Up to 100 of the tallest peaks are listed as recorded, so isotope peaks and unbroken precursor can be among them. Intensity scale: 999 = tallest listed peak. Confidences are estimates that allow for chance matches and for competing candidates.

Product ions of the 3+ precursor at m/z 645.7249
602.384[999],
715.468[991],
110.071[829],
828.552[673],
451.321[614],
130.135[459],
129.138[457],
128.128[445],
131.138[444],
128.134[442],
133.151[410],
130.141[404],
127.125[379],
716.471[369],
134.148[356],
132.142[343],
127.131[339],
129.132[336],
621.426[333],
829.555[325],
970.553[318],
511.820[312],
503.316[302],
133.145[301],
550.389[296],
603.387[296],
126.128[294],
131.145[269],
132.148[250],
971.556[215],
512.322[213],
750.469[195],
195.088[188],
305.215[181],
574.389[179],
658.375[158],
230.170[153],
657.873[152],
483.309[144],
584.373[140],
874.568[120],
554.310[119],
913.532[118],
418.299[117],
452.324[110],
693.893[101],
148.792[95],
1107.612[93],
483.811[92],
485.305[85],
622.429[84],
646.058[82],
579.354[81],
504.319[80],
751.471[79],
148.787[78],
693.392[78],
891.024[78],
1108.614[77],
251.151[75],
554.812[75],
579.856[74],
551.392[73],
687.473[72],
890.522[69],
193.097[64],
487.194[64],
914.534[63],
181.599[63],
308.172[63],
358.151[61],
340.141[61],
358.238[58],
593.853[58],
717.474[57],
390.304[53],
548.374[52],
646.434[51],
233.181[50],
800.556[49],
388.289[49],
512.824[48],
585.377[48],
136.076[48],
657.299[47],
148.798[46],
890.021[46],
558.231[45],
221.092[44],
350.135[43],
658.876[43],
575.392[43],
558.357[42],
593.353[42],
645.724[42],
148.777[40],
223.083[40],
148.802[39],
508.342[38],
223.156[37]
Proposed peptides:
* [TMTpro]-PTVILHGYEAVK[TMTpro] [99%]
Elemental formula: C78[13C]14H149N17[15N]4O23; Precursor mass error: +2.2 ppm; Backbone bonds with an ion: 10 of 11; Protein: Cytochrome P450 2C29 (Cyp2c29, Q64458); Protein's organism: Mus musculus; Neutral mass: 1934.153 Da
Ions assigned:
602.384 b3
715.468 b4
110.071 imm H
828.552 b5
451.321 y1
130.135 reporter ion
129.138 reporter ion
128.128 reporter ion
131.138 reporter ion
128.134 reporter ion
133.151 reporter ion
130.141 reporter ion
127.125 reporter ion
716.471 b4 isotope
134.148 reporter ion
132.142 reporter ion
127.131 reporter ion
129.132 reporter ion
621.426 y3
829.555 b5 isotope
970.553 y6
511.820 b7++
503.316 b2
133.145 reporter ion
550.389 y2
603.387 b3 isotope
126.128 reporter ion
131.145 reporter ion
132.148 reporter ion
971.556 y6 isotope
512.322 b7++ isotope
750.469 y4
195.088 internal HG
305.215 whole tag
574.389 a3
658.375 b9++ isotope
657.873 b9++
483.309 b6++
584.373 b3-H2O
554.310 y7++
913.532 y5
452.324 y1 isotope
693.893 b10++ isotope
1107.612 y7
483.811 b6++ isotope
485.305 b2-H2O
622.429 y3 isotope
646.058 prec+++ isotope
504.319 b2 isotope
751.471 y4 isotope
693.392 b10++
1108.614 y7 isotope
251.151 internal LH
554.812 y7++ isotope
551.392 y2 isotope
687.473 a4
193.097 internal GY-CO
487.194 internal HGYE
914.534 y5 isotope
308.172 internal LHG
358.151 internal HGY
593.853 b8++ isotope
717.474 b4 2nd isotope
800.556 a5
512.824 b7++ 2nd isotope
585.377 b3-H2O isotope
136.076 imm Y
221.092 internal GY
350.135 internal GYE
658.876 b9++ 2nd isotope
575.392 a3 isotope
593.353 b8++
645.724 prec+++
223.156 internal LH-CO

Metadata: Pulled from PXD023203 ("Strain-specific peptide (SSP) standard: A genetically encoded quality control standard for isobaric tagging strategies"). The sample originates from Mus musculus. Sample details: material: liver; mixed channels: liver from 8 mouse strains (129S1/SvImJ, A/J, C57BL/6J, CAST/EiJ, NOD/ShiLtJ, NZO/HlLtJ, PWK/PhJ, WSB/EiJ). Digestion protease: trypsin. Spectra were acquired by HCD fragmentation; the instrument was Orbitrap Eclipse.